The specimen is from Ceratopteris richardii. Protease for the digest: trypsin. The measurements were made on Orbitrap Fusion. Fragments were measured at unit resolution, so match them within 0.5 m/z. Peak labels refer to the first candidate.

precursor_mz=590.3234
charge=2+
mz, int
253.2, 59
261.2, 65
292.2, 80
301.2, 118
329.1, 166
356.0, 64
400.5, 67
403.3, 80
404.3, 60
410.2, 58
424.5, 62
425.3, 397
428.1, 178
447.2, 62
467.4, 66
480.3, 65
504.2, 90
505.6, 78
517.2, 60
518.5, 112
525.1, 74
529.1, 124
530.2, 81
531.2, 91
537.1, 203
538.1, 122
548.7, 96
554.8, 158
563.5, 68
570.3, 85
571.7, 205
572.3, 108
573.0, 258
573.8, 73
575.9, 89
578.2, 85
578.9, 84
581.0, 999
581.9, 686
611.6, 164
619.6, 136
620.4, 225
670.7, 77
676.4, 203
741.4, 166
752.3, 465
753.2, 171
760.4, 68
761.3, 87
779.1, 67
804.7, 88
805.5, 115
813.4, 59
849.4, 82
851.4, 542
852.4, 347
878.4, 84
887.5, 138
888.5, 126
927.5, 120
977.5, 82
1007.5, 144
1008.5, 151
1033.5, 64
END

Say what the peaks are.
261.2 [y3 +GGK], 752.3 [y7], 851.4 [y8 +V], 1007.5 [y10 +GV], 504.2 [y10 2+], 554.8 [y11 2+ +T], 329.1 [b4], 428.1 [b5 +V], 1033.5 [b11], 410.2 [b5-H2O], 301.2 [a4], 581.0 [precursor-H2O 2+], 753.2 [y7 isotope], 852.4 [y8 isotope]

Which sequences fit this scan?
ATGVVYNITGGK
Posterior probability: 99%
Next best: n/a